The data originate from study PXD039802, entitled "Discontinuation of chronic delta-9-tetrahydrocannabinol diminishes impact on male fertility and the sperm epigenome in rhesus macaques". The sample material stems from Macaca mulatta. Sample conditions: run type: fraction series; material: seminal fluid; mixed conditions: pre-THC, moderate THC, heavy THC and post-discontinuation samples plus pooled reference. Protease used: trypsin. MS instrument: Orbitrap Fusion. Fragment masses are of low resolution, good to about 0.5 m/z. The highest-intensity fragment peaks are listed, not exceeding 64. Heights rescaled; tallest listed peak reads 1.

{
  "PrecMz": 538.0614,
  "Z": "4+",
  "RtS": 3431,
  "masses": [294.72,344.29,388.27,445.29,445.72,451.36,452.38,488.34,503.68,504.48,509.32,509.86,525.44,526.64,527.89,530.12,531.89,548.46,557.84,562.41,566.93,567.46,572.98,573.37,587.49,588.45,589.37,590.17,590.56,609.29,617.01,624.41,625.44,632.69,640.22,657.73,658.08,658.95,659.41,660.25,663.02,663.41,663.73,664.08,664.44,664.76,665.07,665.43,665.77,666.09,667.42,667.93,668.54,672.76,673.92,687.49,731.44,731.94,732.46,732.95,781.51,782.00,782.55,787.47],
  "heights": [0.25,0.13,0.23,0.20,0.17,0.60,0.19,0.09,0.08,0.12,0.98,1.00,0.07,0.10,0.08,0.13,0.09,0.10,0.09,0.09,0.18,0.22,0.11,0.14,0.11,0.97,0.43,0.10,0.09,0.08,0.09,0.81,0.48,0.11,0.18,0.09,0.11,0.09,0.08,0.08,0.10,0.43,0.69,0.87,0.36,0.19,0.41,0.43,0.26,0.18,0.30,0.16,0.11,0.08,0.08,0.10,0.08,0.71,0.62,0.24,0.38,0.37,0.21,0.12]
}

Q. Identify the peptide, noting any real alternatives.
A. [TMTpro]-FGDYNK[TMTpro]EVHK[TMTpro] [0.85]; none of these [0.15]

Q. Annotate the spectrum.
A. 451.36 is y1; 509.32 is b2; 588.45 is y2; 589.37 is y2 isotope; 624.41 is b3; 667.42 is b6++; 687.49 is y3; 731.94 is b7++; 781.51 is b8++; 787.47 is b4

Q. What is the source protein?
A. Ezrin (EZR, F6QSQ3), residues 146 to 155 (other genes whose proteins hold it: 1).

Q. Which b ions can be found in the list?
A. b2, b3, b4, b6, b7 and b8.

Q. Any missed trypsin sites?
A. Yes, 1: after K6.